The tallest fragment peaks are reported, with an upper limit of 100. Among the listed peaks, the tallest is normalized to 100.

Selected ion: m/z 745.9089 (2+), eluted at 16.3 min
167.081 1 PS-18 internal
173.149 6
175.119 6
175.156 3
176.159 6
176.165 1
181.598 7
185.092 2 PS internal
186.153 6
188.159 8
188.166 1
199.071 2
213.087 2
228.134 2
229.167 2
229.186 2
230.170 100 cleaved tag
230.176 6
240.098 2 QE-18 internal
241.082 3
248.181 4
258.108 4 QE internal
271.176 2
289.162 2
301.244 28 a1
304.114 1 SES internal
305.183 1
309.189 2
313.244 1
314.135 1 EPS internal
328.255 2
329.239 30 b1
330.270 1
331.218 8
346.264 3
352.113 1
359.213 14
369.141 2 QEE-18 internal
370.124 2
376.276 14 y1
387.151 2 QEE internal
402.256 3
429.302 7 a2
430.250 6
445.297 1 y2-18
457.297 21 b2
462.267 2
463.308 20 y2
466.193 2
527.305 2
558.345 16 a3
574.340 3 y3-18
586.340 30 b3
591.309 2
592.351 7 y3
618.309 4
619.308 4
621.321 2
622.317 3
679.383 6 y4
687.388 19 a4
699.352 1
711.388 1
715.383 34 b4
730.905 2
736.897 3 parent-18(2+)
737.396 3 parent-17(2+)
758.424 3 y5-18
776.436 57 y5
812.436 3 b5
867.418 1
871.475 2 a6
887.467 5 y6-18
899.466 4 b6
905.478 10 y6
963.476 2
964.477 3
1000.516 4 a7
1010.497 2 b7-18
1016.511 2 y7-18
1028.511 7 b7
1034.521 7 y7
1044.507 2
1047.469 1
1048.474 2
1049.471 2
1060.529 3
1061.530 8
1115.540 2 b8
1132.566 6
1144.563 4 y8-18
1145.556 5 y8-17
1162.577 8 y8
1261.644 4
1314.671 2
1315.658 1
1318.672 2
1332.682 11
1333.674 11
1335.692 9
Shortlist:
1. [+229.1629]-VQEEPSESK[+229.1629] (very strong, 99%)
PTMs: a TMT 6/10/11-plex tag on the N-terminus and a TMT 6/10/11-plex tag on K9; Elemental formula: C58[13C]8H109N13[15N]2O23; Theoretical neutral mass: 1489.8030 Da; Precursor mass error: +0.2 ppm; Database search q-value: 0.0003; Protein: Ankyrin repeat and sterile alpha motif domain containing 1A (Anks1a, A0A8I6AJG9); Observed mass: 1489.803 Da; Order not shown by the fragments: none

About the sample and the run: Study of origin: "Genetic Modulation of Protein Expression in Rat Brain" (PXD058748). Organism: Rattus norvegicus. The sample: material: whole brain. Enzyme used for proteolysis: trypsin. Spectra from Orbitrap Fusion, fragmentation method HCD.